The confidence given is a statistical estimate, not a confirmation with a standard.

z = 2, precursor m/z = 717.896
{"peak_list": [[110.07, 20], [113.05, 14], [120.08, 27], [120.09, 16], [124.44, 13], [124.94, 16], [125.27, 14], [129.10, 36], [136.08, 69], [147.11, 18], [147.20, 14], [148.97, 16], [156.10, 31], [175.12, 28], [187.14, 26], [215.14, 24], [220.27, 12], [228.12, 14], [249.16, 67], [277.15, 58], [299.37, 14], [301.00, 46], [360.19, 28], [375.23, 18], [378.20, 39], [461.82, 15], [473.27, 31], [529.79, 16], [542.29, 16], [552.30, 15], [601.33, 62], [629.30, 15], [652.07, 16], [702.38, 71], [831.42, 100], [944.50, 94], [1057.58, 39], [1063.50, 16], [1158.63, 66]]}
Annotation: 831.42 -> y(6); 944.50 -> y(7); 702.38 -> y(5); 136.08 -> immonium Y; 249.16 -> a(2); 1158.63 -> y(9); 601.33 -> y(4); 277.15 -> b(2); 378.20 -> b(3); 1057.58 -> y(8); 473.27 -> b(4)-H2O; 360.19 -> b(3)-H2O; 175.12 -> y(1); 187.14 -> int(LT-CO); 215.14 -> int(LT); 375.23 -> y(2)
Match: YLTLLETPEK(+72.02)R
Conf.: fairly confident
PTMs: lactylation on K10
Molecular formula: C65H107N15O21
Theoretical neutral mass: 1433.7766 Da
Backbone bonds with an ion: 8 of 10
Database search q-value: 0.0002
Stretches of unproven order: Y1-L2, P8-E9

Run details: The sample comes from Frankliniella sp. BIOUG14947-G11. Survey of lysine lactylation across the proteome of the western flower thrips, a vector of plant viruses. Whole thrips proteins were digested and lactylated peptides were enriched with an anti-lactyllysine antibody; there are no experimental groups. Conditions of this sample: material: whole insect; extract: anti-lactyllysine immunoaffinity enrichment. Digestion enzyme: trypsin. Spectra were acquired by HCD fragmentation; the instrument was Q Exactive HF.